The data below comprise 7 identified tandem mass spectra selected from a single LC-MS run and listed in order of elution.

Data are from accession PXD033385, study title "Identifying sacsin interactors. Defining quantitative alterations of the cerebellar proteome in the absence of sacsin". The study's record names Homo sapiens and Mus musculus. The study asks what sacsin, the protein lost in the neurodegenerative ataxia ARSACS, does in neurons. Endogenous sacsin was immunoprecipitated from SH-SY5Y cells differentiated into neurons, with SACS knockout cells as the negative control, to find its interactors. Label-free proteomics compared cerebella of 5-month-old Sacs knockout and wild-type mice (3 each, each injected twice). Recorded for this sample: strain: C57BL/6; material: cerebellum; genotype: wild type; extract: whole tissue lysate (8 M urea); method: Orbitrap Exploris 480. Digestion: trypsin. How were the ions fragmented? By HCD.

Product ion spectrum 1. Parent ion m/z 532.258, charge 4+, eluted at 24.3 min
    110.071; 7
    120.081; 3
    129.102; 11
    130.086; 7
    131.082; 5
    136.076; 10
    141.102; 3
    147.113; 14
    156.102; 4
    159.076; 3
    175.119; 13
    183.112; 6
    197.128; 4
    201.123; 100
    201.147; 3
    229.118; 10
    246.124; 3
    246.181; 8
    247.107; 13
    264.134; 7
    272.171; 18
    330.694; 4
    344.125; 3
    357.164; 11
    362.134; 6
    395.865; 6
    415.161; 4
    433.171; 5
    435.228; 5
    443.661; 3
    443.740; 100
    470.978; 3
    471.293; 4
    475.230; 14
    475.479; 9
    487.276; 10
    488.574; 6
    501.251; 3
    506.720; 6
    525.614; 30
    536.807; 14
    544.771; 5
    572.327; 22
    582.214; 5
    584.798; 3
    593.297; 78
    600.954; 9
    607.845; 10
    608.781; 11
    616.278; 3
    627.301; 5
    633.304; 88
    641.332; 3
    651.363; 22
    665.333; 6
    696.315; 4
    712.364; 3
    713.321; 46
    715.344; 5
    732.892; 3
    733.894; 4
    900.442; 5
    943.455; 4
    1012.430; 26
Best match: DLPNRTEDPSDPERTVER
Reliability: 99%
Intensity explained: 57%; Organism: Mus musculus; Neutral mass: 2125.003 Da; Stretches of unproven order: D1-L2, N4-D8, P12-E13, R14-E17
Peak identities:
175.12 → y1
201.12 → a2
229.12 → b2
330.69 → y5++
395.87 → y10+++
435.23 → y7-NH3++
443.74 → y7++
475.23 → y16++++
475.48 → y16++++ iso1
501.25 → y8++
544.77 → y9++
593.30 → y10++
600.95 → y15+++
633.30 → y16+++
712.36 → internal PERTVE
713.32 → internal PNRTED

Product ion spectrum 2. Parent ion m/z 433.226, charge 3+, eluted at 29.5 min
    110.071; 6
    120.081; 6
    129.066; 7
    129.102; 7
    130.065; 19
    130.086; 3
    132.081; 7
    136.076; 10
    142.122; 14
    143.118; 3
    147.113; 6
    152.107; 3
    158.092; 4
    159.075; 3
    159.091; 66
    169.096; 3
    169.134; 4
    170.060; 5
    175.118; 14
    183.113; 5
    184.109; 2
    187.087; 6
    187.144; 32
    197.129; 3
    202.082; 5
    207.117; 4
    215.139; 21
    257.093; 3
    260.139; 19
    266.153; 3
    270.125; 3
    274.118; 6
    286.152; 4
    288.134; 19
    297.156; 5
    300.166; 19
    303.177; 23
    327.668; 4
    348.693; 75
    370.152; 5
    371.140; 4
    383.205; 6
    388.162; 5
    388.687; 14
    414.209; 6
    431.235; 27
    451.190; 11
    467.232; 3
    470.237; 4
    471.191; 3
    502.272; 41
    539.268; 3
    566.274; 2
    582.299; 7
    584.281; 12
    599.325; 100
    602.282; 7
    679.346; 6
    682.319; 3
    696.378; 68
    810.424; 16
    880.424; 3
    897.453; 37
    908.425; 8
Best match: ITWSNPPAQGAR
Reliability: 99%
Intensity explained: 79%; Neutral mass: 1296.656 Da; Stretches of unproven order: I1-T2, G10-A11
Peak identities:
129.07 → internal GA
158.09 → y1-NH3
159.09 → Imm-W
169.10 → internal PA
175.12 → y1
187.14 → a2
197.13 → b2-H2O
202.08 → internal SN
215.14 → b2
260.14 → internal TW-CO
270.13 → internal TW-H2O
274.12 → internal WS
286.15 → y3-NH3
288.13 → internal TW
297.16 → internal PAQ
300.17 → y6++
303.18 → y3
348.69 → y7++
370.15 → internal WSN-H2O
383.21 → b3-H2O
388.16 → internal WSN
414.21 → y4-NH3
431.24 → y4
470.24 → b4-H2O
502.27 → y5
582.30 → y6-NH3
584.28 → b5-H2O
599.33 → y6
679.35 → y7-NH3
682.32 → b6-NH3
696.38 → y7
810.42 → y8
880.42 → y9-NH3
897.45 → y9

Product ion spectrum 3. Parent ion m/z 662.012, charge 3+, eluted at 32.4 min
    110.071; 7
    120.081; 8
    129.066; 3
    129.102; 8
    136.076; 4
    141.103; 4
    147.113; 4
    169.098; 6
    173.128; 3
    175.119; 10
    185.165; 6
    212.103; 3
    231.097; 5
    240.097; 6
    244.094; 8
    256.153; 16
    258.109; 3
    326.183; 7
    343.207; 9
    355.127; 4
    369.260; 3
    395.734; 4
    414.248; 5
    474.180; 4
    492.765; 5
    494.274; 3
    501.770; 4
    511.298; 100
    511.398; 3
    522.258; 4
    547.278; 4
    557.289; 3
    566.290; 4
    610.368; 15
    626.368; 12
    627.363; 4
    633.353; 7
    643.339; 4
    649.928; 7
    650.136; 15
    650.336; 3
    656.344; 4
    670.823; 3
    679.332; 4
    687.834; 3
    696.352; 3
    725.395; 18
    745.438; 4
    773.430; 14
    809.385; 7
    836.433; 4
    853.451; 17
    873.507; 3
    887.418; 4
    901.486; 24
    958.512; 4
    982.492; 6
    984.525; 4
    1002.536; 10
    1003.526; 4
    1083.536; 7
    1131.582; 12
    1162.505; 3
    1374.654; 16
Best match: VLREQFQTEQDVPAPAR
Reliability: 99%
Intensity explained: 76%; Neutral mass: 1983.014 Da; Stretches of unproven order: V1-R3, E4-Q5, P15-A16
Peak identities:
120.08 → Imm-F
141.10 → internal PA-CO
169.10 → internal PA
175.12 → y1
185.17 → a2
231.10 → internal TE
240.10 → internal EQ-H2O
244.09 → internal QD
256.15 → y5++
258.11 → internal EQ
326.18 → y3-NH3
343.21 → y3
369.26 → b3
414.25 → y4
474.18 → internal TEQD
492.77 → b8-H2O++
494.27 → y5-NH3
501.77 → b8++
511.30 → y5
557.29 → b9-H2O++
566.29 → b9++
610.37 → y6
626.37 → b5
656.34 → precursor-NH3+++
670.82 → y12-H2O++
687.83 → b11++
725.40 → y7
745.44 → a6
773.43 → b6
836.43 → y8-NH3
853.45 → y8
901.49 → b7
982.49 → y9
984.53 → b8-H2O
1002.54 → b8
1083.54 → y10
1131.58 → b9
1374.65 → b11

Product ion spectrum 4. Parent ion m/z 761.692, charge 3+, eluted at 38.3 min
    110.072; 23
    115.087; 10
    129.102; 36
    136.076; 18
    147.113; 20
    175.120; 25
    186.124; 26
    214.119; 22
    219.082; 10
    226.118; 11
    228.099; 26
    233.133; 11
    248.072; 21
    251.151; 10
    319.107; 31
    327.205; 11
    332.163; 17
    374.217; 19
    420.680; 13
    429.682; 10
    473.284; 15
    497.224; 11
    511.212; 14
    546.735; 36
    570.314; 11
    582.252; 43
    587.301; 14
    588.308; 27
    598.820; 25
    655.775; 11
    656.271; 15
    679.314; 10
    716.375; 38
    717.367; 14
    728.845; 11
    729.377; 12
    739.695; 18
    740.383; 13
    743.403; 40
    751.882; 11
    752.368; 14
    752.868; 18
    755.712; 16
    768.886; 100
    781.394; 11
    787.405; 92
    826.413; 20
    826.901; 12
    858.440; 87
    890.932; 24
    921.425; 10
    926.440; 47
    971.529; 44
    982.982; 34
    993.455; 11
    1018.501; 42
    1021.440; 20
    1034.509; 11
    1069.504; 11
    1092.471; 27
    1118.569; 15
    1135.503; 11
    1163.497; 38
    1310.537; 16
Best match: SC[Carbamidomethyl]ALAEDPQDLRDGFQHPAR
Reliability: 90%
Intensity explained: 26%; Organism: Mus musculus; Neutral mass: 2282.054 Da; Stretches of unproven order: S1-C2, P8-D10, L11-A19
Peak identities:
110.07 → Imm-H
175.12 → y1
248.07 → b2
319.11 → b3
598.82 → y10++
768.89 → y13++
826.41 → y14++
890.93 → y15++
926.44 → y16++
982.98 → y17++
1018.50 → y18++

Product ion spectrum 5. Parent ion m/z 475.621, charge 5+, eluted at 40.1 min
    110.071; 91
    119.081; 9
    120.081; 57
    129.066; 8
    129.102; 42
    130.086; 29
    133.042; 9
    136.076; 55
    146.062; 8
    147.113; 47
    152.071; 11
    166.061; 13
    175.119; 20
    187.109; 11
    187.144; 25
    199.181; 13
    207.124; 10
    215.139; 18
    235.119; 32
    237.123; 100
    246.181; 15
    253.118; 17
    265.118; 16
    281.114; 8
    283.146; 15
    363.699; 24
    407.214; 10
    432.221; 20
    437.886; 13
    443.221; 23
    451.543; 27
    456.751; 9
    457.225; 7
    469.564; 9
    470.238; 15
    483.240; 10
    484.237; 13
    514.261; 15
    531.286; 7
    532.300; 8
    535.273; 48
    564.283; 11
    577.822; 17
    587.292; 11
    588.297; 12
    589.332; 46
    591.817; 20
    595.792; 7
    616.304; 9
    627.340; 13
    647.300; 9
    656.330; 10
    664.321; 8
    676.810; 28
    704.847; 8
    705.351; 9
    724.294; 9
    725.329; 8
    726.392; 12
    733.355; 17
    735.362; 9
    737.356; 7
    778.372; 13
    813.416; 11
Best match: RIDDGHRLC[Carbamidomethyl]NDLMSC[Carbamidomethyl]VQER
Reliability: 90%
Intensity explained: 19%; Organism: Mus musculus; Neutral mass: 2373.069 Da; Stretches of unproven order: R1-D11, M13-C15, Q17-E18
Peak identities:
110.07 → Imm-H
133.04 → Imm-C(cam)
175.12 → y1
432.22 → y3
451.54 → b11+++
514.26 → y4-NH3
531.29 → y4
676.81 → b11++
733.36 → b12++

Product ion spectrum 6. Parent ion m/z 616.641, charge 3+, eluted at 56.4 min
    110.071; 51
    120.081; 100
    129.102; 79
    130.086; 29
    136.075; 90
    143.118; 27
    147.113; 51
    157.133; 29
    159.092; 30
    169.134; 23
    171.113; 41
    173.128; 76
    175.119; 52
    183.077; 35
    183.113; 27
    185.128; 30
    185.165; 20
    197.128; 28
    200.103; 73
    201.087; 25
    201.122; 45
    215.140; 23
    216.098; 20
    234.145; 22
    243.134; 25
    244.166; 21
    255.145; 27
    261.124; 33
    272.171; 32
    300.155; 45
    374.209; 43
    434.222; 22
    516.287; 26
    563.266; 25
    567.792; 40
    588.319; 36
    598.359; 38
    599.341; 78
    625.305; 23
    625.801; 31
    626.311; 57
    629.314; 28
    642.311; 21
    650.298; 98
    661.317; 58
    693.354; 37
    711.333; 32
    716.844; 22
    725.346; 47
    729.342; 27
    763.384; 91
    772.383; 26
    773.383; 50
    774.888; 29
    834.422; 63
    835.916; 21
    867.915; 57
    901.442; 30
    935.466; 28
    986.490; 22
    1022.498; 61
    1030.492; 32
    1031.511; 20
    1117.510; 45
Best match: LGEVQAGWEDLRATM[Oxidation]R
Reliability: 90%
Intensity explained: 18%; Organism: Mus musculus; Neutral mass: 1846.901 Da; Stretches of unproven order: G7-M15
Peak identities:
143.12 → a2
159.09 → Imm-W
171.11 → b2
175.12 → y1
300.16 → b3
625.80 → y10++
661.32 → y11++
693.35 → y12-CH4SO++
725.35 → y12++
774.89 → y13++
835.92 → y15-CH4SO++
867.92 → y15++

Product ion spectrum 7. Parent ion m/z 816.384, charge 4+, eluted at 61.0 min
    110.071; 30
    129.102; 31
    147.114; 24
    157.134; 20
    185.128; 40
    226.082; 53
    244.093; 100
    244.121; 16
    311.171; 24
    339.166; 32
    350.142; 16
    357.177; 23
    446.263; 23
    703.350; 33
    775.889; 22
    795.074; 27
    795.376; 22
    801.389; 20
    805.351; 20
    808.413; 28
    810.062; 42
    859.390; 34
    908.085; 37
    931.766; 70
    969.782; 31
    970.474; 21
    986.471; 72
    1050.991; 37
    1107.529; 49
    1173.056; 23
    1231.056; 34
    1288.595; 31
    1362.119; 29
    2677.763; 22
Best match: ENIIAFDDMIEPYRLHEDDKEQDIADK
Reliability: 90%
Intensity explained: 60%; Organism: Mus musculus; Neutral mass: 3261.507 Da; Stretches of unproven order: E1-N2, F6-D8, P12-D23, I24-D26
Peak identities:
110.07 → Imm-H
129.10 → y1-H2O
147.11 → y1
157.13 → internal IA-CO
185.13 → internal IA
226.08 → b2-H2O
244.09 → b2
339.17 → b3-H2O
357.18 → b3
446.26 → y4
908.09 → y22+++
931.77 → y23+++
970.47 → b16-H2O++
986.47 → y16++
1050.99 → y17++
1107.53 → y18++
1173.06 → y19++